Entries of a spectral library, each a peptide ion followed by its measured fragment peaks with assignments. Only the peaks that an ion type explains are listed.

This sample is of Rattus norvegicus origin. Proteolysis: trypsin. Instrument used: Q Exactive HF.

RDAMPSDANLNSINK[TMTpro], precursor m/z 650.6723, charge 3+
```
174.087;2 "int. NS-CO"
184.072;3 "int. NS-H2O"
186.087;4 "int. AN"
200.139;4 "int. NL-CO"
202.082;7 "int. NS"
228.134;5 "int. NL"
272.135;3 "b2"
282.109;4 "int. PSD-H2O"
297.156;4 "int. LNS-H2O"
300.117;6 "int. PSD"
305.214;10 "intact tag"
315.165;3 "int. LNS"
343.173;4 "b3"
446.218;12 "a4"
451.320;31 "y1"
474.213;53 "b4"
485.199;6 "int. PSDAN"
547.352;2 "y2-H2O"
548.336;11 "y2-NH3"
565.363;100 "y2"
598.283;2 "int. PSDANL"
658.298;9 "b6"
678.447;19 "y3"
755.313;5 "b7-H2O"
756.297;4 "b7-NH3"
765.479;20 "y4"
773.324;74 "b7"
826.349;2 "b8-H2O"
844.361;37 "b8"
862.496;7 "y5-NH3"
879.522;14 "y5"
930.409;15 "a9"
941.379;7 "b9-NH3"
958.404;97 "b9"
1043.494;24 "a10"
1071.489;29 "b10"
1157.536;2 "a11"
1168.506;5 "b11-NH3"
1185.532;9 "b11"
1244.567;4 "a12"
1254.552;18 "b12-H2O"
1272.563;10 "b12"
```
Chance of being right: 0.99